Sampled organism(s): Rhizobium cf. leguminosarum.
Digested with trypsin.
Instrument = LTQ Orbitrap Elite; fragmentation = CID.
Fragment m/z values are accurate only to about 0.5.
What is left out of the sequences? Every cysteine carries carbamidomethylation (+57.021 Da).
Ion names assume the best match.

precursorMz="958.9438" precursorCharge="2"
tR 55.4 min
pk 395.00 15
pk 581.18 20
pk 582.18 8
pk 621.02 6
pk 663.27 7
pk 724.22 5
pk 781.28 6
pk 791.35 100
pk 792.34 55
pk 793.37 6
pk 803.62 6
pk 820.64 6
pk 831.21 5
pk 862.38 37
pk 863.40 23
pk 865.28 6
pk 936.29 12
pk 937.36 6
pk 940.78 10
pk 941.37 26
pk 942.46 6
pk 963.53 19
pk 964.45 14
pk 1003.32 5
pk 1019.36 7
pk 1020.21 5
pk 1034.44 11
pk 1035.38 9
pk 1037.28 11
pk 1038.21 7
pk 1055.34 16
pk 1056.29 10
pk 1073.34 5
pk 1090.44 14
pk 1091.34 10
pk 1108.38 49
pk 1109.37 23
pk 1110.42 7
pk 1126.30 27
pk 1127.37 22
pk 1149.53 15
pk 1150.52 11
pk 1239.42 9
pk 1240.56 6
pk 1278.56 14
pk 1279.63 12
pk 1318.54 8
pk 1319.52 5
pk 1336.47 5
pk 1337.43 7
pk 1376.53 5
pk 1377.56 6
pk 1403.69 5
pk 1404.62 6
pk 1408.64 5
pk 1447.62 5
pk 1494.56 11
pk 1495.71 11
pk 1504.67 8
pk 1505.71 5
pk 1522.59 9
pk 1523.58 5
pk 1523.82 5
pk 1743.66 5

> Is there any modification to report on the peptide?
Negative.

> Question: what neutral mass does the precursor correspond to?
1915.873 Da, where the mass equals 2 times (m/z − 1.00728).

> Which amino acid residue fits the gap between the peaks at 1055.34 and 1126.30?
The gap amounts to 70.96; the matching residue is alanine (A) at residue mass 71.04.

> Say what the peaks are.
y5 581.18, y7 +PI 791.35, y8 +A 862.38, y9 +T 963.53, y10 +A 1034.44, y11 +D 1149.53, y12 +E 1278.56, y14 +SE 1494.56, b10 1055.34, b11 +A 1126.30, b13 +PI 1336.47, b15 +SV 1522.59, b6-18 621.02, b8-18 865.28, b9-18 936.29, b10-18 1037.28, b11-18 1108.38, b13-18 1318.54, b15-18 1504.67, y3 or a4 395.00, y5 isotope 582.18, y7 isotope 792.34, y8 isotope 863.40, b9-18 isotope 937.36, y9 isotope 964.45, y10 isotope 1035.38, b10-18 isotope 1038.21, b10 isotope 1056.29, b11-18 isotope 1109.37, b11 isotope 1127.37, y11 isotope 1150.52, y12 isotope 1279.63, b13-18 isotope 1319.52, y14 isotope 1495.71, b15-18 isotope 1505.71, b15 isotope 1523.58

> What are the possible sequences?
TSAYSEEDATAPISVYGR (0.99)

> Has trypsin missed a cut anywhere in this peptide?
None were missed.